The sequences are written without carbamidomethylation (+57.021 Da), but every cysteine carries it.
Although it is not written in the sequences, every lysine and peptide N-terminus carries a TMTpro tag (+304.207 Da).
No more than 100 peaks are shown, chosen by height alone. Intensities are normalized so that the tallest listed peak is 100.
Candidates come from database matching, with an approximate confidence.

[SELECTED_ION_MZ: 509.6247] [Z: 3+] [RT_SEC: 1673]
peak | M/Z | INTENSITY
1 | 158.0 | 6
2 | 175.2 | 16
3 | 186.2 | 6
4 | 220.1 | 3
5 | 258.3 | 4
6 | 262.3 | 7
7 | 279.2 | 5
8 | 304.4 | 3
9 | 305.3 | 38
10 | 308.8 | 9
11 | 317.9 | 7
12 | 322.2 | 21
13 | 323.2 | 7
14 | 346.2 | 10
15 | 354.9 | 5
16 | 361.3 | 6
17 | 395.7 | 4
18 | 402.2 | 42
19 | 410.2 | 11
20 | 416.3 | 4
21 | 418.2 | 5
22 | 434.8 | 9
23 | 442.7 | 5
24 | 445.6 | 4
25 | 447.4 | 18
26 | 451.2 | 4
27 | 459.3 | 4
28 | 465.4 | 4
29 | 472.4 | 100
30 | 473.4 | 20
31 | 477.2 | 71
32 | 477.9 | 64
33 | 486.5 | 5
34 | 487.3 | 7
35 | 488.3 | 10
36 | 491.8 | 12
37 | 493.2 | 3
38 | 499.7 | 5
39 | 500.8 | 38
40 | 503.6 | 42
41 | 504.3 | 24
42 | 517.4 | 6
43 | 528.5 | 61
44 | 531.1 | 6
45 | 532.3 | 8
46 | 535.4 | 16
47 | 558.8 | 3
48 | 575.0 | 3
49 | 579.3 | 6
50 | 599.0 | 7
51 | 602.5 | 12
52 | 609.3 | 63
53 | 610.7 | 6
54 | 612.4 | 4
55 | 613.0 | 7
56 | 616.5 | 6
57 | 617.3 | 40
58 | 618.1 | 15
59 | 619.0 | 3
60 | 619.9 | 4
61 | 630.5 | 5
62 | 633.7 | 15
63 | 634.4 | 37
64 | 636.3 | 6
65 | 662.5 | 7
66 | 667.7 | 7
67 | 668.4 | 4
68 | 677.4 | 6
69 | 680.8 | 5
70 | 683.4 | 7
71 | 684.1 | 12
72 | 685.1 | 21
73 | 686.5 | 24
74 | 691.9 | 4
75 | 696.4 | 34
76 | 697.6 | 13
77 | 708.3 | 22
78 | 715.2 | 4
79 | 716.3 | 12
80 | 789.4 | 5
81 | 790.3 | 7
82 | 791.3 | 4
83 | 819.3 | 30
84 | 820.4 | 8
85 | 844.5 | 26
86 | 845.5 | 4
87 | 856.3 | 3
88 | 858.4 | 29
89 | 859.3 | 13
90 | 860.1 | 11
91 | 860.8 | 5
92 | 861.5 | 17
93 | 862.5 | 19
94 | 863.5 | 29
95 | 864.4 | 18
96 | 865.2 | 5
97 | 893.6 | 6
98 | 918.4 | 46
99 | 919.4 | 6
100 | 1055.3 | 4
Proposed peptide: ETVGQVHPLSR
Confidence in the match: 99%
Calculated monoisotopic mass: 1525.8537 Da | Precursor mass error: -1.0 ppm | Bond coverage: 7 of 10 | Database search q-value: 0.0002 | Protein: Rho guanine nucleotide exchange factor 28 (ARHGEF28, Q8N1W1) | Residues: 747-757 | Organism: Homo sapiens | Order not fixed by the main ion series: E1-T2, G4-Q5, P8-L9
What each peak is: y1 (175.2), y5(2+) (305.3), y6(2+) (354.9), y8(2+) (447.4), y4 (472.4), y4 M+1 (473.4), precursor-H2O(3+) (503.6), b7(2+) (528.5), b2 (535.4), y5 (609.3), b9(2+) (633.7), b3 (634.4), y6 (708.3), b5 (819.3), b5 M+1 (820.4), b6 (918.4), b6 M+1 (919.4)

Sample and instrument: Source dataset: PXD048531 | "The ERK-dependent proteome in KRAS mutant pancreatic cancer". Organism of origin: Homo sapiens. Conditions of this sample: material: cultured cells; health: pancreatic ductal adenocarcinoma (KRAS mutant); extract: total peptides (global proteome); multiplexed conditions: SCH772984 1 uM vs vehicle (DMSO), 1 h and 24 h; fraction: 16. The protease here was trypsin. Instrument = Orbitrap Fusion Lumos; fragmentation = CID. MS2 resolution: low (0.5 m/z tolerance).